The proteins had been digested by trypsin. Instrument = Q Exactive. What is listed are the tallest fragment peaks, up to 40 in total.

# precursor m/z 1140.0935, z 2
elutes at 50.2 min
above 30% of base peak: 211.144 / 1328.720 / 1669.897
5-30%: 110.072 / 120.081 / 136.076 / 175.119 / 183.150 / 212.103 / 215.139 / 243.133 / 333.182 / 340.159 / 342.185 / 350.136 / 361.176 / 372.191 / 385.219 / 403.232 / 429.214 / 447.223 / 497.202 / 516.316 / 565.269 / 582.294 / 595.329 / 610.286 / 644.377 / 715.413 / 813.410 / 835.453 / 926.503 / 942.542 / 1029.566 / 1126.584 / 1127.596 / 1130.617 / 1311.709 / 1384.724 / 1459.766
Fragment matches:
403.23	y3
516.32	y4
644.38	y5
715.41	y6
942.54	y9
1029.57	y10
1130.62	y11
1328.72	y13
1459.77	y14
1669.90	y16
835.45	y16(2+)
243.13	b2
447.22	b4
610.29	b5
385.22	y3-18
1311.71	y13-17
372.19	b3-18
429.21	b4-18
215.14	a2
582.29	a5
183.15	int. PL-28
211.14	int. PL
342.19	int. PLM
120.08	Imm-F
136.08	Imm-Y
Proposed peptides: {"ELFGYPLMPTTSGGLAQIQQK": 0.99}
Calculated mass: 2278.1668 Da
Mass error: +2.5 ppm
Backbone bonds with an ion: 12 of 20
Neutral mass: 2278.172 Da
Order not shown by the fragments: E1-L2, F3-G4, P6-L7, P9-T10, G13-L15, Q19-K21